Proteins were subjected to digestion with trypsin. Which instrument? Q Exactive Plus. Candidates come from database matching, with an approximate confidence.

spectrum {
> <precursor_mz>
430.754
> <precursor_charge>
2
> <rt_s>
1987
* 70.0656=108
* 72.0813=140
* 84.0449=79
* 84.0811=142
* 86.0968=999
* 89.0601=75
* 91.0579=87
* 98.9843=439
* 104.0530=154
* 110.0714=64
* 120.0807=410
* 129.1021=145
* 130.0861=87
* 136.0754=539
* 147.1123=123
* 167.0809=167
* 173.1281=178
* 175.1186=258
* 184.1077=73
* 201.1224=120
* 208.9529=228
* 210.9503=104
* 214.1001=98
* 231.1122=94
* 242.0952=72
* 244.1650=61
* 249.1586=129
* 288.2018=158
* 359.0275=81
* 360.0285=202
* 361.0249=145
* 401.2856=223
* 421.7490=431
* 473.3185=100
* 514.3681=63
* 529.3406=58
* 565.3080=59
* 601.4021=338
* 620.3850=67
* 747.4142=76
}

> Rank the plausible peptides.
  QMSLLLR, probability 90%
  LSMLQLR, probability 5%
Another sequence also explains some of the peaks.

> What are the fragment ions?
* 84.04 = Q-NH3 immonium
* 86.10 = L/I immonium
* 104.05 = M immonium
* 175.12 = y1
* 242.10 = b2-H2O
* 288.20 = y2
* 401.29 = y3
* 421.75 = prec-H2O²⁺
* 514.37 = y4
* 601.40 = y5